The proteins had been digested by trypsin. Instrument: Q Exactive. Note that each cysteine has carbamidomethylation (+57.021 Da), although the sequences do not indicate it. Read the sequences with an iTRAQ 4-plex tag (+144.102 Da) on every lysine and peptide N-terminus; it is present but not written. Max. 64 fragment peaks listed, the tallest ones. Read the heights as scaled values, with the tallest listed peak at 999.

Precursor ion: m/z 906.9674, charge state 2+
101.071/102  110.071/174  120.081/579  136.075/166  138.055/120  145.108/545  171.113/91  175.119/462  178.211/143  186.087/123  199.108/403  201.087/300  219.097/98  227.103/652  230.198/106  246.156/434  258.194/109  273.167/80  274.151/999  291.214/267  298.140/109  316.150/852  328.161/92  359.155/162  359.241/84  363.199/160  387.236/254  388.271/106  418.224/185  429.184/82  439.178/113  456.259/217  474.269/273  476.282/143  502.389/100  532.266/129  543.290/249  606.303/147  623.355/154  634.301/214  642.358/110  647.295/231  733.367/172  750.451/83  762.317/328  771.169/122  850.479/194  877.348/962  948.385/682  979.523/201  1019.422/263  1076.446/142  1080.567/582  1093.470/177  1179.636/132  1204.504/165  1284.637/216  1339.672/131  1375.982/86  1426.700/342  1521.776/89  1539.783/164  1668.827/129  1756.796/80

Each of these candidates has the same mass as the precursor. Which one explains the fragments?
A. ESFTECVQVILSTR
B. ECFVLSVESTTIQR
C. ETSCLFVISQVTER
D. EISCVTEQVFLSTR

D = EISCVTEQVFLSTR.

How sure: 99%
Fragment annotation:
175.119,y1
363.199,y3
476.282,y4
623.355,y5
850.479,y7
979.523,y8
1080.567,y9
1179.636,y10
1339.672,y11
1426.700,y12
1539.783,y13
274.151,b1
387.236,b2
474.269,b3
634.301,b4
733.367,b5
1521.776,y13-H2O
456.259,b3-H2O
246.156,a1
359.241,a2
606.303,a4
359.155,int. TEQ
101.071,Q immonium
120.081,F immonium
145.108,intact tag